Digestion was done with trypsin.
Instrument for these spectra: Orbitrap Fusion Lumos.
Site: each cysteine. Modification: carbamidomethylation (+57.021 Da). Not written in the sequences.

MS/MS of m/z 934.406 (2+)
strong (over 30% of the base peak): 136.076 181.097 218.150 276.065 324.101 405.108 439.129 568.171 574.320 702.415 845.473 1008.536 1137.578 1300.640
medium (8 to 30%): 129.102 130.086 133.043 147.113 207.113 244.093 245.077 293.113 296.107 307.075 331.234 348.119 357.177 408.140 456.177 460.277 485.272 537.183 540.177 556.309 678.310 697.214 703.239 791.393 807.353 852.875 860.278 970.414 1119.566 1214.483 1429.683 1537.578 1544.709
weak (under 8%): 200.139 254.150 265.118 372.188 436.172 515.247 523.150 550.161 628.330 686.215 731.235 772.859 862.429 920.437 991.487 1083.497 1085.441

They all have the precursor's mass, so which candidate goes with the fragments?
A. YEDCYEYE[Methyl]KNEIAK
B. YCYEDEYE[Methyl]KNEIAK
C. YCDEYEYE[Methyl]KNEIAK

C: YCDEYEYE[Methyl]KNEIAK. Matched fragment ions of the b and y series: 17 for A, 16 for B and 20 for C.

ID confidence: high, 90%
Labelled peaks:
  147.113 y1
  218.150 y2
  331.234 y3
  460.277 y4
  574.320 y5
  702.415 y6
  845.473 y7
  1008.536 y8
  1137.578 y9
  1300.640 y10
  1429.683 y11
  1544.709 y12
  772.859 y12++
  852.875 y13++
  324.101 b2
  439.129 b3
  568.171 b4
  731.235 b5
  860.278 b6
  1537.578 b11
  129.102 y1-H2O
  130.086 y1-NH3
  200.139 y2-H2O
  556.309 y5-H2O
  1119.566 y9-H2O
  550.161 b4-H2O
  296.107 a2
  540.177 a4
  703.239 a5
  244.093 int. NE
  245.077 int. DE
  265.118 int. EY-CO
  276.065 int. CD
  293.113 int. EY
  357.177 int. NEI
  372.188 int. KNE
  405.108 int. CDE
  408.140 int. DEY
  436.172 int. EYE[Methyl]
  456.177 int. YEY
  485.272 int. KNEI
  515.247 int. E[Methyl]KNE
  537.183 int. DEYE
  133.043 imm(C(cam))
  136.076 imm(Y)